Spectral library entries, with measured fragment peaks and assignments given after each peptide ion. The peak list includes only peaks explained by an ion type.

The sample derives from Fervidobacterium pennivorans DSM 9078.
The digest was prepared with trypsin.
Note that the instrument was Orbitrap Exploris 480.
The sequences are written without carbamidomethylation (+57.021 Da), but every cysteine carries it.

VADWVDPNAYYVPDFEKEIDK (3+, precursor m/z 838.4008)
mass 120.081 y 7 id immonium F
mass 129.102 y 7 id y1-H2O
mass 136.076 y 54 id immonium Y
mass 143.118 y 25 id a2
mass 147.112 y 5 id y1
mass 159.091 y 42 id immonium W
mass 171.113 y 23 id b2
mass 212.103 y 16 id internal PN
mass 213.085 y 6 id internal DP
mass 262.139 y 6 id y2
mass 274.118 y 23 id internal DW-CO
mass 283.140 y 26 id internal PNA
mass 286.139 y 27 id b3
mass 302.113 y 22 id internal DW
mass 327.130 y 9 id internal YY
mass 373.150 y 11 id internal ADW
mass 398.166 y 18 id internal DPNA
mass 401.181 y 10 id internal DWV
mass 444.223 y 18 id a4
mass 446.203 y 9 id internal PNAY
mass 472.218 y 14 id b4
mass 489.196 y 5 id internal PDFE
mass 504.267 y 5 id y4
mass 560.779 y 17 id y9++
mass 571.286 y 5 id b5
mass 609.267 y 9 id internal PNAYY
mass 617.291 y 8 id internal PDFEK
mass 708.335 y 9 id internal PNAYYV
mass 908.471 y 12 id y7
mass 914.442 y 22 id y15++
mass 968.440 y 6 id b9
mass 971.958 y 8 id y16++
mass 1023.496 y 5 id y8
mass 1120.550 y 100 id y9
mass 1131.502 y 5 id b10
mass 1219.617 y 24 id y10
mass 1382.687 y 24 id y11
mass 1545.746 y 15 id y12
mass 1616.771 y 5 id y13
Assignment confidence: 0.99

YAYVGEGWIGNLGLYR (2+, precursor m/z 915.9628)
mass 129.102 y 6 id internal VG-CO
mass 136.076 y 100 id immonium Y
mass 157.097 y 2 id internal VG
mass 159.091 y 7 id immonium W
mass 175.119 y 13 id y1
mass 187.071 y 2 id internal GE
mass 207.113 y 19 id a2
mass 235.108 y 49 id b2
mass 235.144 y 20 id internal YV-CO
mass 263.139 y 8 id internal YV
mass 286.140 y 3 id internal VGE
mass 320.161 y 4 id internal YVG
mass 321.157 y 3 id y2-NH3
mass 334.176 y 3 id internal AYV
mass 338.182 y 7 id y2
mass 391.198 y 3 id internal AYVG
mass 398.171 y 33 id b3
mass 449.202 y 2 id internal YVGE
mass 451.266 y 2 id y3
mass 469.246 y 5 id a4
mass 497.241 y 2 id b4
mass 508.289 y 11 id y4
mass 621.376 y 5 id y5
mass 718.385 y 2 id y6-NH3
mass 735.420 y 5 id y6
mass 775.409 y 3 id y7-NH3
mass 792.435 y 54 id y7
mass 905.520 y 35 id y8
mass 926.409 y 3 id b8
mass 1091.597 y 15 id y9
mass 1148.620 y 50 id y10
mass 1277.659 y 15 id y11
mass 1316.671 y 3 id y12-H2O
mass 1317.668 y 5 id y12-NH3
mass 1334.684 y 87 id y12
mass 1433.754 y 24 id y13
mass 1596.828 y 6 id y14
Assignment confidence: 0.99

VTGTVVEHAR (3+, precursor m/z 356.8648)
mass 131.082 y 15 id internal TG-CO
mass 158.092 y 4 id y1-NH3
mass 159.076 y 25 id internal TG
mass 171.149 y 8 id internal VV-CO
mass 173.128 y 55 id a2
mass 175.119 y 29 id y1
mass 183.113 y 7 id b2-H2O
mass 192.111 y 4 id y3++
mass 199.144 y 4 id internal VV
mass 201.123 y 23 id b2
mass 229.129 y 4 id y2-NH3
mass 240.134 y 25 id b3-H2O
mass 242.113 y 16 id internal TGT-H2O
mass 246.156 y 25 id y2
mass 258.145 y 8 id b3
mass 260.124 y 17 id internal TGT
mass 267.108 y 5 id internal EH
mass 306.167 y 18 id y5++
mass 341.183 y 9 id b4-H2O
mass 383.215 y 36 id y3
mass 397.220 y 6 id y7-H2O++
mass 406.226 y 5 id y7++
mass 425.731 y 7 id y8-H2O++
mass 434.737 y 8 id y8++
mass 476.255 y 5 id y9-H2O++
mass 494.245 y 4 id y4-H2O
mass 512.257 y 62 id y4
mass 594.300 y 6 id y5-NH3
mass 611.326 y 100 id y5
mass 710.393 y 39 id y6
mass 811.445 y 10 id y7
mass 868.464 y 6 id y8
Assignment confidence: 0.99

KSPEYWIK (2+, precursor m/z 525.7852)
mass 129.102 y 100 id y1-H2O
mass 130.086 y 16 id y1-NH3
mass 136.076 y 19 id immonium Y
mass 147.113 y 21 id y1
mass 159.092 y 7 id immonium W
mass 198.124 y 8 id b2-H2O
mass 199.107 y 5 id b2-NH3
mass 216.134 y 9 id b2
mass 260.197 y 7 id y2
mass 390.164 y 13 id internal PEY
mass 418.221 y 11 id y6++
mass 446.278 y 6 id y3
mass 452.738 y 3 id b7++
mass 516.778 y 4 id precursor-H2O++
mass 576.246 y 10 id internal PEYW
mass 609.341 y 7 id y4
mass 689.332 y 7 id internal PEYWI
mass 738.379 y 6 id y5
mass 835.436 y 30 id y6
mass 904.457 y 5 id b7
mass 922.463 y 13 id y7
Assignment confidence: 0.99